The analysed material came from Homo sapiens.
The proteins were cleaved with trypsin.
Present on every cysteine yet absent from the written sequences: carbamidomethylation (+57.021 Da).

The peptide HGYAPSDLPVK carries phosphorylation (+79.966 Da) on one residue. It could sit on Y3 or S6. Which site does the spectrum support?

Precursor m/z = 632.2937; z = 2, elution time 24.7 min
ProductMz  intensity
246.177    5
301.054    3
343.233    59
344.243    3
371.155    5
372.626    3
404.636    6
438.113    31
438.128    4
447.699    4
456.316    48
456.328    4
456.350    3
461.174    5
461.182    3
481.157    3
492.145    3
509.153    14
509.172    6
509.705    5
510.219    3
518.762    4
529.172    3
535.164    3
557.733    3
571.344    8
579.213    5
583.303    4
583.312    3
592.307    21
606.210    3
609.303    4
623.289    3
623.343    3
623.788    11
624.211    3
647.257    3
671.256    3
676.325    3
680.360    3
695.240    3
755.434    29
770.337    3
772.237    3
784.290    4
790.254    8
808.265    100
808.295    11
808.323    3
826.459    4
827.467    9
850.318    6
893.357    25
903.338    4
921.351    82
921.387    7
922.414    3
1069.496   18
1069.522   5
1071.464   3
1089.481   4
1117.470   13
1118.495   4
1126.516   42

With the modification at Y3, the peptide reads HGY[Phospho]APSDLPVK. Y3, not S6, is consistent with b_3 at 438.113, b_4 at 509.153 and y_7 at 755.434.

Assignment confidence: high
Peak assignments: 246.18 y_2, 343.23 y_3, 456.32 y_4, 571.34 y_5, 755.43 y_7, 826.46 y_8, 1069.50 y_9, 1126.52 y_10, 438.11 b_3, 509.15 b_4, 606.21 b_5, 808.27 b_7, 404.64 b_7(2+), 921.35 b_8, 461.18 b_8(2+), 509.71 b_9(2+), 1117.47 b_10, 790.25 b_7-18, 903.34 b_8-18, 481.16 a_4, 893.36 a_8, 1089.48 a_10, 583.30 precursor-98(2+), 623.29 precursor-18(2+), 371.16 internal APSD